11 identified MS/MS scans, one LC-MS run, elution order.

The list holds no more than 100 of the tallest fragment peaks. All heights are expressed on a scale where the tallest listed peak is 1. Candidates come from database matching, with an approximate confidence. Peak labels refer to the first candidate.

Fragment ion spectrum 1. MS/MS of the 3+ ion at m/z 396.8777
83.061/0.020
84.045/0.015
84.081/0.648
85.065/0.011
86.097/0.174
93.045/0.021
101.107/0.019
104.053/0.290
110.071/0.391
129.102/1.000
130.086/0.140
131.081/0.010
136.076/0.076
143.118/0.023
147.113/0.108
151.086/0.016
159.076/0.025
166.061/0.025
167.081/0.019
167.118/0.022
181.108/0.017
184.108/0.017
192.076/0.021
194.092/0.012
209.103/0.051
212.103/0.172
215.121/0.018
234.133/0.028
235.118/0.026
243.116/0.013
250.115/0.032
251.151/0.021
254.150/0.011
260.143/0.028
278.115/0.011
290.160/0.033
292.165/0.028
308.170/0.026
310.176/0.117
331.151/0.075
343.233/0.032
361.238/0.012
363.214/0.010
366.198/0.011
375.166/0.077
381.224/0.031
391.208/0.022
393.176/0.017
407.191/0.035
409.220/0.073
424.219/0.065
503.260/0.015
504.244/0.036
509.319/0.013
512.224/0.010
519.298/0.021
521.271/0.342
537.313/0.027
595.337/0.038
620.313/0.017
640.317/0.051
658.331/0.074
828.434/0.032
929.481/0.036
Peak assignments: 147.113 = y1 +K | 310.176 = y2 +Y | 424.219 = y3 +N | 521.271 = y4 +P | 658.331 = y5 +H | 828.434 = y7 +GI | 929.481 = y8 +T | 260.143 = b2 +MK | 129.102 = y1-18 | 130.086 = y1-17 | 292.165 = y2-18 | 407.191 = y3-17 | 503.260 = y4-18 | 504.244 = y4-17 | 243.116 = b2-17 | 131.081 = TG-28 internal | 159.076 = TG internal | 184.108 = PN-28 internal | 212.103 = PN internal | 235.118 = HP internal | 251.151 = IH internal | 278.115 = NY internal | 308.170 = GIH internal | 375.166 = PNY internal | 409.220 = TGIH internal | 512.224 = HPNY internal | 84.081 = K-17 immonium | 86.097 = L/I immonium | 101.107 = K immonium | 104.053 = M immonium | 110.071 = H immonium | 136.076 = Y immonium
Peptide matches:
* MKTGIHPNYK - near certain
Elemental formula: C53H85N15O14S
Bonds covered: 7 of 9

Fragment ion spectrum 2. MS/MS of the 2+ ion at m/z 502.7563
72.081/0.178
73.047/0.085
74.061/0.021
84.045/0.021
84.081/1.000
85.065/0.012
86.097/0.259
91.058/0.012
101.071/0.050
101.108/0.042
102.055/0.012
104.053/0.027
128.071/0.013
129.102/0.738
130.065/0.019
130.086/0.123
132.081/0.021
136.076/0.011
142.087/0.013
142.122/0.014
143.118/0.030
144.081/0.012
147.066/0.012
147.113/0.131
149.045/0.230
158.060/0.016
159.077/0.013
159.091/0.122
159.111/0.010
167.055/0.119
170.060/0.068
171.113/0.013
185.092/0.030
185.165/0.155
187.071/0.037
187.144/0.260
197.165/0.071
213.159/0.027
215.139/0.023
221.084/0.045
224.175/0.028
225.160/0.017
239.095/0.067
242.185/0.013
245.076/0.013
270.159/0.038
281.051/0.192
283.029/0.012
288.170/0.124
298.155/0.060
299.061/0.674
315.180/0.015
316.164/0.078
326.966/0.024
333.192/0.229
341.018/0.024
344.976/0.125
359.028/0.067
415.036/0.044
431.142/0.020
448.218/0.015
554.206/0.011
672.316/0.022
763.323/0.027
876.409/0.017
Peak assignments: 147.113 = y1 +K | 333.192 = y2 +W | 448.218 = y3 +D | 763.323 = y6 +GEE | 876.409 = y7 +L | 242.185 = b2 +KL | 672.316 = b6 | 129.102 = y1-18 | 130.086 = y1-17 | 315.180 = y2-18 | 316.164 = y2-17 | 224.175 = b2-18 | 225.160 = b2-17 | 101.108 = a1 | 84.045 = E-18 immonium | 84.081 = K-17 immonium | 86.097 = L/I immonium | 102.055 = E immonium | 159.091 = W immonium
Peptide matches:
* KLGEEDWK - near certain
Elemental formula: C45H69N11O15
Bonds covered: 5 of 7

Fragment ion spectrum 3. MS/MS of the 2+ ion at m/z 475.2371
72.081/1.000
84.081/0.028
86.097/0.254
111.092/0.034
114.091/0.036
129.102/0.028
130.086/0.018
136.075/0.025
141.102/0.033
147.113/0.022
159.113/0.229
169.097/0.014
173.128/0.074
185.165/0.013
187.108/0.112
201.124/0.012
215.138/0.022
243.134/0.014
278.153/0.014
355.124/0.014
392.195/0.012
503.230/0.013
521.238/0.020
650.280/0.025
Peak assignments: 147.113 = y1 +K | 278.153 = y2 +M | 392.195 = y3 +N | 521.238 = y4 +E | 650.280 = y5 +E | 187.108 = b2 +VS | 129.102 = y1-18 | 130.086 = y1-17 | 503.230 = y4-18 | 169.097 = b2-18 | 159.113 = a2 | 173.128 = SL-28 internal | 201.124 = SL internal | 215.138 = LE-28 internal | 243.134 = LE internal | 72.081 = V immonium | 84.081 = K-17 immonium | 86.097 = L/I immonium
Peptide matches:
* VSLEENMK - near certain
Elemental formula: C39H68N10O15S
Bonds covered: 6 of 7

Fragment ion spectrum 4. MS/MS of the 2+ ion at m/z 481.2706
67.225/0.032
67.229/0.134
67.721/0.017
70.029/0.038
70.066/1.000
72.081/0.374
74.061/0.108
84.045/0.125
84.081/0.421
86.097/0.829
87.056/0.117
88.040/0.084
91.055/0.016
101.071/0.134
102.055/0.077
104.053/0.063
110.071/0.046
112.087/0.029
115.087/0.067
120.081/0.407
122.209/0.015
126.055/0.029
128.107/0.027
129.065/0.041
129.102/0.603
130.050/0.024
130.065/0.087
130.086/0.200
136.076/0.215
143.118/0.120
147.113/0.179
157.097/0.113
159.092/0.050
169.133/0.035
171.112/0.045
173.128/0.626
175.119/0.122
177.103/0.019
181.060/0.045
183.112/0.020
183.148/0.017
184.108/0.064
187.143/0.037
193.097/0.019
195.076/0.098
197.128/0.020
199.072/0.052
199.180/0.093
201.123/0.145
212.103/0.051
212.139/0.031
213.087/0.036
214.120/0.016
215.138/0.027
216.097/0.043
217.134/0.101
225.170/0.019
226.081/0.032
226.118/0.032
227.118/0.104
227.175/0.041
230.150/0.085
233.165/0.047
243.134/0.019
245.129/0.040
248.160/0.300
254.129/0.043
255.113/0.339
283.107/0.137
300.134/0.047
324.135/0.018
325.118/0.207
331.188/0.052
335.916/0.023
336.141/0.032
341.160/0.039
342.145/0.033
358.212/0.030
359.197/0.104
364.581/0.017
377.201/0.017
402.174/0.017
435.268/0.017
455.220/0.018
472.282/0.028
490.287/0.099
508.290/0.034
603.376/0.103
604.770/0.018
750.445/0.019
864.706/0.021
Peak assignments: 147.113 = y1 +K | 248.160 = y2 +T | 377.201 = y3 +E | 490.287 = y4 +L | 603.376 = y5 +L | 750.445 = y6 +F | 212.103 = b2 +NP | 129.102 = y1-18 | 130.086 = y1-17 | 230.150 = y2-18 | 359.197 = y3-18 | 472.282 = y4-18 | 195.076 = b2-17 | 341.160 = b3-18 | 342.145 = b3-17 | 87.056 = a1 | 184.108 = a2 | 358.212 = PFL internal | 70.066 = P immonium | 74.061 = T immonium | 84.045 = E-18 immonium | 84.081 = K-17 immonium | 86.097 = L/I immonium | 102.055 = E immonium | 120.081 = F immonium
Peptide matches:
* NPFLLETK - near certain
Elemental formula: C45H72N10O13
Bonds covered: 6 of 7

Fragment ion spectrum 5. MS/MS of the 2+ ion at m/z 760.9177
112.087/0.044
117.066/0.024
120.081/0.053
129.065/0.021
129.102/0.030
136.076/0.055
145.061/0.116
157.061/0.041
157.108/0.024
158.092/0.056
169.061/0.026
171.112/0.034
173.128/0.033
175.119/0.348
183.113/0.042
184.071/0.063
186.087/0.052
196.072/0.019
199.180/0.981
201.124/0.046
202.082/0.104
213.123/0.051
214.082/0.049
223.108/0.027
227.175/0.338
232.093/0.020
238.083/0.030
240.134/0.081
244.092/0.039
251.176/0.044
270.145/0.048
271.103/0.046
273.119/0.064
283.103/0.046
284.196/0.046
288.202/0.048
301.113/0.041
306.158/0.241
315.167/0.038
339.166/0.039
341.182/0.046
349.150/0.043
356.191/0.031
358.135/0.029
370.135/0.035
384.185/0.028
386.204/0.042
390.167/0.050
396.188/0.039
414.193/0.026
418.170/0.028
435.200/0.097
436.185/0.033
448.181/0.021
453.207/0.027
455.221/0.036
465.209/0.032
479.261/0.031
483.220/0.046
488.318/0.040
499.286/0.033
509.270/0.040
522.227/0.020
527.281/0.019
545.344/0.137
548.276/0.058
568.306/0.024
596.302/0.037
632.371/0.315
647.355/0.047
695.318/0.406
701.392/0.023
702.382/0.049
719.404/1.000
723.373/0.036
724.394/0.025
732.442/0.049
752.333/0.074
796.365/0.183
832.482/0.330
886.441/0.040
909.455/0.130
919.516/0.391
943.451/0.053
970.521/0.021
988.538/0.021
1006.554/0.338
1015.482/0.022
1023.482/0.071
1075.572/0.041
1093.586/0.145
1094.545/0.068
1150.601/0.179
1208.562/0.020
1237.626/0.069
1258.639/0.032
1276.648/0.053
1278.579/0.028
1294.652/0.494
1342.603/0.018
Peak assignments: 175.119 = y1 +R | 288.202 = y2 +L | 488.318 = y4 +SL | 545.344 = y5 +G | 632.371 = y6 +S | 719.404 = y7 +S | 832.482 = y8 +I | 919.516 = y9 +S | 1006.554 = y10 +S | 1093.586 = y11 +S | 1150.601 = y12 +G | 1237.626 = y13 +S | 1294.652 = y14 +G | 227.175 = b2 +LL | 284.196 = b3 +G | 157.108 = y1-18 | 158.092 = y1-17 | 701.392 = y7-18 | 702.382 = y7-17 | 988.538 = y10-18 | 1075.572 = y11-18 | 1276.648 = y14-18 | 199.180 = a2 | 117.066 = GS-28 internal | 145.061 = GS internal | 171.112 = LG internal | 173.128 = SI-28 internal | 183.113 = SI-18 internal | 184.071 = GSG-18 internal | 201.124 = SI internal | 202.082 = GSG internal | 214.082 = SGS-18 internal | 232.093 = SGS internal | 315.167 = LGSG internal | 112.087 = R-17 immonium
Peptide matches:
* LLGSGSSSISSGSLLR - near certain
Elemental formula: C63H113N19O24
Bonds covered: 13 of 15
Probably mixed in: ILSNANLTPYEMR/2 at m/z 761.39, with 306.158 = y2 | 435.200 = y3 | 499.286 = b5 | 695.318 = y5 | 796.365 = y6 | 1208.562 = y10

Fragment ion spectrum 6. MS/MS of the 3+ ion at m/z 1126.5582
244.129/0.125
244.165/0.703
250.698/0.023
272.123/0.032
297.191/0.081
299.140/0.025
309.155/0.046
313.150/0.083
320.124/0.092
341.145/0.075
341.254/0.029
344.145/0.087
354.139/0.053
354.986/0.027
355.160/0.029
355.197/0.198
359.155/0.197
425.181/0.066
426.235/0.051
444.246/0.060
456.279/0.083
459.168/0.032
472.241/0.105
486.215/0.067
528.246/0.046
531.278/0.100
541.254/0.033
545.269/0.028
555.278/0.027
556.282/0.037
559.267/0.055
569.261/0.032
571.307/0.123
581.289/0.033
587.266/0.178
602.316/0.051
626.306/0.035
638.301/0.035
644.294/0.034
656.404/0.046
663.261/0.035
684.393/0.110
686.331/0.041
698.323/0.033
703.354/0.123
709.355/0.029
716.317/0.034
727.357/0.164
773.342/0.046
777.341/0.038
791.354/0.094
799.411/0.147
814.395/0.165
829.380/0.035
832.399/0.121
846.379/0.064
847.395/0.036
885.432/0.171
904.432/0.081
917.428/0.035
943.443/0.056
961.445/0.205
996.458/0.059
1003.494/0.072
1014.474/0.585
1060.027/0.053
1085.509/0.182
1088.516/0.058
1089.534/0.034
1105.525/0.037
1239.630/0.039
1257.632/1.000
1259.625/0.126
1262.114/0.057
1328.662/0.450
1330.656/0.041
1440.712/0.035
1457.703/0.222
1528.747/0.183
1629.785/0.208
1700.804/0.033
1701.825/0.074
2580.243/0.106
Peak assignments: 244.165 = y2 +PK | 444.246 = y4 +AE | 531.278 = y5 +S | 602.316 = y6 +A | 703.354 = y7 +T | 832.399 = y8 +E | 961.445 = y9 +E | 1089.534 = y10 +K | 545.269 = y10^2+ | 1257.632 = y12 +PA | 1328.662 = y13 +A | 1457.703 = y14 +E | 1528.747 = y15 +A | 1629.785 = y16 +T | 1700.804 = y17 +A | 341.254 = b3 +IVK | 456.279 = b4 +D | 571.307 = b5 +D | 684.393 = b6 +I | 799.411 = b7 +D | 1003.494 = b9 +GF | 355.197 = y3-18 | 426.235 = y4-18 | 686.331 = y7-17 | 814.395 = y8-18 | 943.443 = y9-18 | 1239.630 = y12-18 | 1440.712 = y14-17 | 244.129 = KD internal | 272.123 = AEA internal | 297.191 = PAK internal | 320.124 = DGF internal | 344.145 = DDI internal | 359.155 = KDD internal | 459.168 = DDID internal | 472.241 = KDDI internal | 555.278 = PAKEE internal
Peptide matches:
* IVKDDIDGFLSGGSTATATAEAPAKEETASAEPK - near certain
Elemental formula: C144H233N37O56
Bonds covered: 20 of 33

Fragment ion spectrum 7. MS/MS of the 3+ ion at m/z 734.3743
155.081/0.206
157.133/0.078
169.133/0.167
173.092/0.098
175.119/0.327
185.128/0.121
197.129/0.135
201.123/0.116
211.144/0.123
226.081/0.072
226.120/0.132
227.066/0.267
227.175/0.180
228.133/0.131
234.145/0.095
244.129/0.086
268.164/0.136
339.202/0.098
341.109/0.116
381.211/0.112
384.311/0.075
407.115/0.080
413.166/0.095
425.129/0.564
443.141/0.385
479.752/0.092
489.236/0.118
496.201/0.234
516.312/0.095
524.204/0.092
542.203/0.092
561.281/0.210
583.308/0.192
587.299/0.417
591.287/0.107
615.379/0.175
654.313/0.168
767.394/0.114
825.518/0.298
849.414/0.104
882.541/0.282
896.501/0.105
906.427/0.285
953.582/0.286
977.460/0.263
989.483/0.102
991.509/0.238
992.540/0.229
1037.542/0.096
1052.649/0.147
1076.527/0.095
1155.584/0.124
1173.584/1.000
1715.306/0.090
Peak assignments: 234.145 = y2 +SK | 381.211 = y3 +F | 583.308 = y5 +TT | 849.414 = y7 +HE | 906.427 = y8 +G | 977.460 = y9 +A | 489.236 = y9^2+ | 1076.527 = y10 +V | 1173.584 = y11 +P | 587.299 = y11^2+ | 1155.584 = y11-18 | 226.081 = b2-18 | 227.066 = b2-17 | 341.109 = b3-18 | 443.141 = b4-17 | 542.203 = b5-17 | 654.313 = b6-18 | 767.394 = b7-18 | 155.081 = AT-18 internal | 157.133 = LA-28 internal | 169.133 = PV-28 internal | 173.092 = AT internal | 185.128 = LA internal | 197.129 = PV internal | 201.123 = TV internal | 226.120 = AAT-18 internal | 227.175 = LL internal | 228.133 = VAG internal | 244.129 = AAT internal | 268.164 = PVA internal | 591.287 = PVAGHE internal
Peptide matches:
* QDDTVLLAATPVAGHETTFSK - very likely
Elemental formula: C96H153N25O34
Bonds covered: 8 of 20

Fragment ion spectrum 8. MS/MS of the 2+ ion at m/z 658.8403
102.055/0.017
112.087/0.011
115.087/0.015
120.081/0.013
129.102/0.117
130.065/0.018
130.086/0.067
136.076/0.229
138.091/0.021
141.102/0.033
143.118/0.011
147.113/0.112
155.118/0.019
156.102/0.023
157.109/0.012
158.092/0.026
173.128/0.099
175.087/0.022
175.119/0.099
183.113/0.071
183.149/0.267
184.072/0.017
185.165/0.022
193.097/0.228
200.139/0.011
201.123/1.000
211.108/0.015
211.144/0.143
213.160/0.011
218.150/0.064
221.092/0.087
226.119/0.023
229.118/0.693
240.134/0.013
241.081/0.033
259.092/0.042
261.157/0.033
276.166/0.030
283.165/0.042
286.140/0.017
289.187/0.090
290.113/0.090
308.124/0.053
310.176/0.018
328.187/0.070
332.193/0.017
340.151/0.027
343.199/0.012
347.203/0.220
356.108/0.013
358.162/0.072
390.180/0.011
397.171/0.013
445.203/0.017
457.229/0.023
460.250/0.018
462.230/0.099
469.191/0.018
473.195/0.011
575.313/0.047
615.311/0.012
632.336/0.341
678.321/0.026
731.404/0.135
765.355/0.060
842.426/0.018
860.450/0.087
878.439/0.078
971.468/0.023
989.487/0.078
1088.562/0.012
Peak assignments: 175.119 = y1 +R | 276.166 = y2 +T | 347.203 = y3 +A | 462.230 = y4 +D | 575.313 = y5 +L | 632.336 = y6 +G | 731.404 = y7 +V | 860.450 = y8 +E | 989.487 = y9 +E | 1088.562 = y10 +V | 229.118 = b2 +DL | 328.187 = b3 +V | 457.229 = b4 +E | 157.109 = y1-18 | 158.092 = y1-17 | 445.203 = y4-17 | 615.311 = y6-17 | 211.108 = b2-18 | 310.176 = b3-18 | 201.123 = a2 | 185.165 = LV-28 internal | 213.160 = LV internal | 241.081 = EE-18 internal | 259.092 = EE internal | 286.140 = EVG internal | 340.151 = VEE-18 internal | 358.162 = VEE internal | 102.055 = E immonium | 112.087 = R-17 immonium
Peptide matches:
* DLVEEVGLDATR - near certain
Elemental formula: C55H93N15O22
Bonds covered: 10 of 11

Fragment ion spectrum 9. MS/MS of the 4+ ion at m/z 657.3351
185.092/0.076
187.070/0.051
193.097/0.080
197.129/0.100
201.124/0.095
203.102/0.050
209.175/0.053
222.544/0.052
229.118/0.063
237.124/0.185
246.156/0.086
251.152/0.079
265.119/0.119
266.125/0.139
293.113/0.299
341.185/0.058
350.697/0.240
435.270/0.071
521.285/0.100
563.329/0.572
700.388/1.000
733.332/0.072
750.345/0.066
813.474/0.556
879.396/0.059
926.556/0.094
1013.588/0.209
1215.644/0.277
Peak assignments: 435.270 = y3 +FIR | 563.329 = y4 +Q | 700.388 = y5 +H | 350.697 = y5^2+ | 813.474 = y6 +I | 926.556 = y7 +L | 1013.588 = y8 +S | 1215.644 = y10 +SD | 879.396 = b8-18 | 185.092 = TT-18 internal | 201.124 = SL internal | 203.102 = TT internal | 229.118 = EV internal | 237.124 = TY-28 internal | 251.152 = IH internal | 265.119 = TY internal | 266.125 = HQ internal | 293.113 = YE internal
Peptide matches:
* TATTYEVMKETGVSDSLIHQFIR - very likely
Elemental formula: C115H184N30O38S
Bonds covered: 7 of 22

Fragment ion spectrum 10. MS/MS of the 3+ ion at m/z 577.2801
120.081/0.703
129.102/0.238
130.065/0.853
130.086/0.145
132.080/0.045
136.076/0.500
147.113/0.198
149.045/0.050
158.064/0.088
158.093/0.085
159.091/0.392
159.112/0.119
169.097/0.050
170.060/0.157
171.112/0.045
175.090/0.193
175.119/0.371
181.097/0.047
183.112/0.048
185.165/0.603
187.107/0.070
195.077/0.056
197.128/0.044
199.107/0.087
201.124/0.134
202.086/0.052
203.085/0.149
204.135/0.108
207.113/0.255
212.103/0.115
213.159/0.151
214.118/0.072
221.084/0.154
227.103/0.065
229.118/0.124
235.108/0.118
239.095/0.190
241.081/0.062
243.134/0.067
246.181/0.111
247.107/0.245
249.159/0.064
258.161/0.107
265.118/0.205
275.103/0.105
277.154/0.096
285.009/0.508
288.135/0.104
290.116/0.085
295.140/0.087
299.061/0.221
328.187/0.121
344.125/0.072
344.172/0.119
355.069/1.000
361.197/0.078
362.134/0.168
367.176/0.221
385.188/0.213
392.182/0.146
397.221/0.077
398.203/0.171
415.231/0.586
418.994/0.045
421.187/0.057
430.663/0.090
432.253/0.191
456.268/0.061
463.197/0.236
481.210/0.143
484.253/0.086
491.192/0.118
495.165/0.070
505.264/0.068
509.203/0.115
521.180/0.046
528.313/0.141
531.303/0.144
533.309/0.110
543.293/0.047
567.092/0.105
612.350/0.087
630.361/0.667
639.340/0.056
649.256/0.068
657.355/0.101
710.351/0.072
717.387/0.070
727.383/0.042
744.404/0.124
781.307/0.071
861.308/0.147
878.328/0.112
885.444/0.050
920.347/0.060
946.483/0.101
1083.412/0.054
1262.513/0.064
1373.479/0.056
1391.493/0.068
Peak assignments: 147.113 = y1 +K | 246.181 = y2 +V | 533.309 = y4 +TW | 630.361 = y5 +P | 744.404 = y6 +N | 946.483 = y8 +CV | 129.102 = y1-18 | 130.086 = y1-17 | 415.231 = y3-17 | 612.350 = y5-18 | 727.383 = y6-17 | 275.103 = b2-18 | 362.134 = b3-18 | 509.203 = b4-18 | 265.118 = a2 | 290.116 = SVC internal | 367.176 = PTW-18 internal | 385.188 = PTW internal | 484.253 = PTWV internal | 120.081 = F immonium | 136.076 = Y immonium | 159.091 = W immonium
Peptide matches:
* EYSFASVCVNPTWVK - near certain
Elemental formula: C80H116N18O23S
Bonds covered: 6 of 14

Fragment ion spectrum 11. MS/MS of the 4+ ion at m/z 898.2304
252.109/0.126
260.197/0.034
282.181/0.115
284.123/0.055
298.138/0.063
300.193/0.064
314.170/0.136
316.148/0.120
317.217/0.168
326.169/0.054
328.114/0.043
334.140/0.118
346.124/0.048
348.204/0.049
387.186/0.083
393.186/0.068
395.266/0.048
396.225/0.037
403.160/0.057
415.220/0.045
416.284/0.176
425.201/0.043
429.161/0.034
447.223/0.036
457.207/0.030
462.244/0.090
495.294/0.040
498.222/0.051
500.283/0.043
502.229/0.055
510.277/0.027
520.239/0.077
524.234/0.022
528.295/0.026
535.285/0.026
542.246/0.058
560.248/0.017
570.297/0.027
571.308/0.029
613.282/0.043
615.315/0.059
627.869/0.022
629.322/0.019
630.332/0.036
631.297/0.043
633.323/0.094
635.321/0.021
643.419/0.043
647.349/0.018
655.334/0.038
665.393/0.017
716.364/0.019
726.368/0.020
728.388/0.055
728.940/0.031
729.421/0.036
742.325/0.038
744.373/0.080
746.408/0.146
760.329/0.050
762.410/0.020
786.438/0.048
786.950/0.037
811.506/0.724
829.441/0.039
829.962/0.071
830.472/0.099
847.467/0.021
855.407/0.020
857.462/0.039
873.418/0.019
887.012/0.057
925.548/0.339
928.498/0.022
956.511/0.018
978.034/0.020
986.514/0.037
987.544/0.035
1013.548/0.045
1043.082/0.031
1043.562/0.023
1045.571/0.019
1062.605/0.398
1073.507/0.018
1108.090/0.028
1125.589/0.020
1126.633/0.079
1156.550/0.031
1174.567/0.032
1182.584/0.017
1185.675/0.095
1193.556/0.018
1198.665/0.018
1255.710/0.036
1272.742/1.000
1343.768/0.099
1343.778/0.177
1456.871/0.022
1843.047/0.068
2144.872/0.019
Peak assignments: 260.197 = y2 +IK | 317.217 = y3 +G | 416.284 = y4 +V | 643.419 = y6 +NI | 811.506 = y8 +PA | 925.548 = y9 +N | 1062.605 = y10 +H | 1272.742 = y12 +PL | 1343.778 = y13 +A | 1456.871 = y14 +L | 728.940 = y14^2+ | 786.438 = y15^2+ +D | 829.962 = y16^2+ +S | 1843.047 = y18 +AL | 1043.082 = y20^2+ +IE | 762.410 = y22^3+ +AE | 986.514 = y28^3+ | 334.140 = b3 +FAD | 520.239 = b5 +SV | 633.323 = b6 +L | 746.408 = b7 +I | 847.467 = b8 +T | 300.193 = y3-17 | 1045.571 = y10-17 | 1255.710 = y12-17 | 978.034 = y19-17^2+ | 403.160 = b4-18 | 502.229 = b5-18 | 615.315 = b6-18 | 728.388 = b7-18 | 829.441 = b8-18 | 1073.507 = b10-18 | 1174.567 = b11-18 | 252.109 = HN internal | 282.181 = LAP internal | 298.138 = LSD-18 internal | 314.170 = LAE internal | 316.148 = LSD internal | 328.114 = TDE-18 internal | 346.124 = TDE internal | 348.204 = PLH internal | 387.186 = ALSD internal | 395.266 = LAPL internal | 396.225 = PANI internal | 415.220 = DSVL internal | 462.244 = PLHN internal | 495.294 = PANIV internal | 630.332 = PLHNPA internal
Peptide matches:
* FADSVLITDETLAEIEALSDLAPLHNPANIVGIK - near certain
Elemental formula: C161H261N39O53
Bonds covered: 20 of 33

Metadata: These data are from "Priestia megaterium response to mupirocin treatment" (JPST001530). The material is from Priestia megaterium NBRC 15308 = ATCC 14581. Enzyme: trypsin. Analysis was carried out on Q Exactive.